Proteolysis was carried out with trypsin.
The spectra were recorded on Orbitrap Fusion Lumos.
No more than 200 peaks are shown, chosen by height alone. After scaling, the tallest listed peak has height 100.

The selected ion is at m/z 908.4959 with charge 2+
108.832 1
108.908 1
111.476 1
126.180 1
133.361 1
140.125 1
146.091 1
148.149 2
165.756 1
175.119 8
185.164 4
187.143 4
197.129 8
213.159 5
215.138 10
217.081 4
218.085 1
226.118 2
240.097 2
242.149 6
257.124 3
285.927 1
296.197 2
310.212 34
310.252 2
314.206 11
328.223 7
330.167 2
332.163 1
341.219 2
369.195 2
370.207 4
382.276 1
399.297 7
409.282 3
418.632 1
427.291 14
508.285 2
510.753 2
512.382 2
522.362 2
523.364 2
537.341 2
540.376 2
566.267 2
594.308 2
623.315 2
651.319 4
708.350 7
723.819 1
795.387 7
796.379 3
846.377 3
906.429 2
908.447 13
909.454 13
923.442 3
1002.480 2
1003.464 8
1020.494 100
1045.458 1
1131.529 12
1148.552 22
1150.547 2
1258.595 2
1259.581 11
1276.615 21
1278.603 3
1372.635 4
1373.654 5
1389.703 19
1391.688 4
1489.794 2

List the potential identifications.
ITLVLQQPQSGGPQGHR, probability 99%

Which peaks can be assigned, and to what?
[(175.119, "y1"), (369.195, "y3"), (594.308, "y5"), (708.350, "y7"), (795.387, "y8"), (923.442, "y9"), (1020.494, "y10"), (510.753, "y10²⁺"), (1148.552, "y11"), (1276.615, "y12"), (1389.703, "y13"), (215.138, "b2"), (328.223, "b3"), (427.291, "b4"), (540.376, "b5"), (906.429, "y9-NH3"), (1002.480, "y10-H2O"), (1003.464, "y10-NH3"), (1131.529, "y11-NH3"), (566.267, "y11-NH3²⁺"), (1258.595, "y12-H2O"), (1259.581, "y12-NH3"), (197.129, "b2-H2O"), (310.212, "b3-H2O"), (409.282, "b4-H2O"), (522.362, "b5-H2O"), (187.143, "a2"), (399.297, "a4"), (512.382, "a5"), (185.164, "LV-CO internal"), (213.159, "LV internal"), (226.118, "QP internal"), (242.149, "LQ internal"), (257.124, "QQ internal"), (296.197, "TLV-H2O internal"), (314.206, "TLV internal"), (341.219, "VLQ internal"), (370.207, "LQQ internal")]

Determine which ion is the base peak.
At m/z 1020.494 the ion is y10, which denotes the last 10 residues (PQSGGPQGHR), charge 1+.

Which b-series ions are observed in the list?
b2, b3, b4 and b5.